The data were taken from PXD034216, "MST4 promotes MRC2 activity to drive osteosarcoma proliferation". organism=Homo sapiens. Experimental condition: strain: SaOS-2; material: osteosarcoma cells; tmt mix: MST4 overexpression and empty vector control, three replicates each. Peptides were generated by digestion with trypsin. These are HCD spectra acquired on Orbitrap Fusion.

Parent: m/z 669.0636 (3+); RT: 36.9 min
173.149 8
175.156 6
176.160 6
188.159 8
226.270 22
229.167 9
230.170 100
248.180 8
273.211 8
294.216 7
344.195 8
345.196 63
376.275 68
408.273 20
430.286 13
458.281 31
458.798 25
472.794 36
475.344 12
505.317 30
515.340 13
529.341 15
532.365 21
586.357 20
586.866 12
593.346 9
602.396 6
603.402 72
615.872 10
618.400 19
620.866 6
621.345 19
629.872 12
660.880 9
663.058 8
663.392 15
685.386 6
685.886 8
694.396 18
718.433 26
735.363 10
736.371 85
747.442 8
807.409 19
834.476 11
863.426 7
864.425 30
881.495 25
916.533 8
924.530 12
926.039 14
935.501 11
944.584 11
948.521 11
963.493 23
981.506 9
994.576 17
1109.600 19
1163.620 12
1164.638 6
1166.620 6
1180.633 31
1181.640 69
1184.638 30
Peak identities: {"376.275": "y1 +K(tmt)", "505.317": "y2 +E", "618.400": "y3 +I", "747.442": "y4 +E", "834.476": "y5 +S", "948.521": "y6 +N", "294.216": "b1++ +(tmt)-K(tmt)", "408.273": "b3++ +VE", "944.584": "b4 +E", "472.794": "b4++", "529.341": "b5++ +L", "586.357": "b6++ +N", "629.872": "b7++ +S", "694.396": "b8++ +E", "620.866": "b7-H2O++", "685.386": "b8-H2O++", "685.886": "b8-NH3++", "663.058": "precursor-H2O+++", "663.392": "precursor-NH3+++", "230.170": "whole tag"}
Best hit: (tmt)-K(tmt)VEELNSEIEK(tmt) (confident)
Precursor error: -1.1 ppm | Backbone bonds with an ion: 9 of 10 | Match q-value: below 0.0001 | Protein: CDK5 regulatory subunit-associated protein 2 (CDK5RAP2, Q96SN8) | Protein's organism: Homo sapiens | Order not fixed by the main ion series: V2-E3